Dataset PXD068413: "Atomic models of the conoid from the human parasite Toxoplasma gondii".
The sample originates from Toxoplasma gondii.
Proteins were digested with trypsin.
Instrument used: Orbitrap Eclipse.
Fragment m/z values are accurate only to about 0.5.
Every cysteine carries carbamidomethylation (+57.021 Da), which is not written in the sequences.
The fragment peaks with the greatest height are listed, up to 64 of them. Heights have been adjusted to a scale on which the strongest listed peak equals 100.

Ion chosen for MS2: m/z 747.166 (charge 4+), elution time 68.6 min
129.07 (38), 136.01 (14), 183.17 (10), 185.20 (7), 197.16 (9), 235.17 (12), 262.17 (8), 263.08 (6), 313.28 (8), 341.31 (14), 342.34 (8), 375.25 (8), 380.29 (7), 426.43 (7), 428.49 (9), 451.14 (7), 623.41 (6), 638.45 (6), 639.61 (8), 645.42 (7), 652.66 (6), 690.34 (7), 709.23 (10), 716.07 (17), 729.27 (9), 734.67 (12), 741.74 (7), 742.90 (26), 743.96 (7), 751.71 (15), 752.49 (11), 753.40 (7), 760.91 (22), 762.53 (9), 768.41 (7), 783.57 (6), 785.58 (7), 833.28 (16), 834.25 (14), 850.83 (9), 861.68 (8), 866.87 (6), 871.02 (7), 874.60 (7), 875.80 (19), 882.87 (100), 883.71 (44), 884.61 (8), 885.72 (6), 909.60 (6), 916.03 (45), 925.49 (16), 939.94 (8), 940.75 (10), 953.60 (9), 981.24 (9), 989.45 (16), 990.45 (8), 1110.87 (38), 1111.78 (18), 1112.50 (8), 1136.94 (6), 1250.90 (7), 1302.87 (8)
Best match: KIVPSIKPEDLTYAQGYGGVRPQLIDK (0.99)
Modifications: none | Backbone bonds with an ion: 13 of 26 | Source protein: FAD Malate-dehydrogenase (MDH-FAD) (TGME49_288500, S8GHC9) | Location: 456-482 | Neutral mass: 2984.635 Da | Order not fixed by the main ion series: I2-V3, P4-I6, P8-D10, L11-T12, Y17-G18, G19-L24, D26-K27
Assigned peaks:
* 129.07 = y1-H2O+
* 136.01 = imm Y
* 262.17 = y2+
* 313.28 = a3+
* 341.31 = b3+
* 375.25 = y3+
* 623.41 = y11++
* 638.45 = b6+
* 716.07 = y13++
* 751.71 = y14++
* 783.57 = y21+++
* 833.28 = y15++
* 871.02 = b16++
* 874.60 = y16-H2O++
* 939.94 = y17++
* 953.60 = y26+++
* 981.24 = b18++
* 1110.87 = y20++
* 1302.87 = y12+